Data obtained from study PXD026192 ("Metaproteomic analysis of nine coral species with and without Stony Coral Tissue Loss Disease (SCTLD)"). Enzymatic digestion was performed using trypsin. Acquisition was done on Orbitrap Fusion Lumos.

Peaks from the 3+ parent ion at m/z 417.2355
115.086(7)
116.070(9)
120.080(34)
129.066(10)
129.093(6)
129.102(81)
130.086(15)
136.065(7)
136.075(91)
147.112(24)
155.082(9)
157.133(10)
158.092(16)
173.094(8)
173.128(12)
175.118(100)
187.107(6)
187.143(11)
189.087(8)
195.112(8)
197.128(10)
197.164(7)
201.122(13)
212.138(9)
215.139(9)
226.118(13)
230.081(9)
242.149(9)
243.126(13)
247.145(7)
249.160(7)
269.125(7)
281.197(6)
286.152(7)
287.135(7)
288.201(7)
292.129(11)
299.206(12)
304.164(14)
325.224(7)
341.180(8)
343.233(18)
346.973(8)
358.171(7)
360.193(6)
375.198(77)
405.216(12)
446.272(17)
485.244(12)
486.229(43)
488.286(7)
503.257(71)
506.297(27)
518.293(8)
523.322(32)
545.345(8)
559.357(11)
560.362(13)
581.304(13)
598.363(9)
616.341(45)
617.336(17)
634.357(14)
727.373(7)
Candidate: KTLYQLQAER - 99%
Mods: none
Elemental formula: C55H92N16O17
Monoisotopic mass: 1248.6826 Da
Error: +1.6 ppm
Share of listed intensity explained: 57%
Bond coverage: 7 of 9
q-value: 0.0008
Measured neutral mass: 1248.685 Da
Order not fixed by the main ion series: K1-L3
Interpreted peaks: y1 = 175.12, y2 = 304.16, y3 = 375.20, y4 = 503.26, y5 = 616.34, b3 = 343.23, b4 = 506.30, b5 = 634.36, y1-NH3 = 158.09, y2-H2O = 286.15, y2-NH3 = 287.14, y3-NH3 = 358.17, y4-H2O = 485.24, y4-NH3 = 486.23, y4-H2O²⁺ = 243.13, y6-NH3 = 727.37, b2-H2O = 212.14, b3-H2O = 325.22, b4-H2O = 488.29, int(TL-CO) = 187.14, int(TL-H2O) = 197.13, int(TL) = 215.14, int(QL) = 242.15, int(YQ) = 292.13, int(LYQ) = 405.22, immonium Y = 136.08